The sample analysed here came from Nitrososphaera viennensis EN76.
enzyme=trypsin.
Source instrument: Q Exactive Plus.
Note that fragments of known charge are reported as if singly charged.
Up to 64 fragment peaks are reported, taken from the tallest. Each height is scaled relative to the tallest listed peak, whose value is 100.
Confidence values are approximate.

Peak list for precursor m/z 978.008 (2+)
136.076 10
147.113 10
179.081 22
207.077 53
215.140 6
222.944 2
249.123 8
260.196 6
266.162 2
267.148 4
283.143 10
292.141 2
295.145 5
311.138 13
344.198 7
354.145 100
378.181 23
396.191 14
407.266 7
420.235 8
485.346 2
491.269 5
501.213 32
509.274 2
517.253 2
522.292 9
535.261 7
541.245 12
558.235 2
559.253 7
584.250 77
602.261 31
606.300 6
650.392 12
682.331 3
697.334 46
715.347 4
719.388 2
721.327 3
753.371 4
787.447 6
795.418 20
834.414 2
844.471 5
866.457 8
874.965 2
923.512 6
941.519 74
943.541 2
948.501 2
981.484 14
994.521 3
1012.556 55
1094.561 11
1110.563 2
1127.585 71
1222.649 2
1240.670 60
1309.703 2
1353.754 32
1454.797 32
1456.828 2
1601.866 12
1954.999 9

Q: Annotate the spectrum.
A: 147.113 -> y_1 +K, 260.196 -> y_2 +I, 407.266 -> y_3 +F, 522.292 -> y_4 +D, 650.392 -> y_5 +K, 787.447 -> y_6 +H, 844.471 -> y_7 +G, 941.519 -> y_8 +P, 1012.556 -> y_9 +A, 1127.585 -> y_10 +D, 1240.670 -> y_11 +I, 1353.754 -> y_12 +L, 1454.797 -> y_13 +T, 1601.866 -> y_14 +F, 874.965 -> y_15(2+) +F, 207.077 -> b_1 +[+43.0058]-Y, 354.145 -> b_2 +F, 501.213 -> b_3 +F, 602.261 -> b_4 +T, 715.347 -> b_5 +L, 923.512 -> y_8-18, 1110.563 -> y_10-17, 1222.649 -> y_11-18, 719.388 -> y_13-17(2+), 866.457 -> y_15-17(2+), 584.250 -> b_4-18, 697.334 -> b_5-18, 179.081 -> a_1, 1954.999 -> precursor, 215.140 -> int TL, 249.123 -> int FT, 266.162 -> int HK, 267.148 -> int FF-28, 292.141 -> int PGH, 295.145 -> int FF, 378.181 -> int FFT-18, 396.191 -> int FFT, 420.235 -> int PGHK, 509.274 -> int FFTL, 535.261 -> int PGHKD, 682.331 -> int PGHKDF, 136.076 -> imm. Y

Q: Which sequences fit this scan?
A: {"[+43.0058]-YFFTLIDAPGHKDFIK": "90%"}

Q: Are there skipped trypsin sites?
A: Missed after K12; count 1.

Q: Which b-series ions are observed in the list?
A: b1, b2, b3, b4 and b5.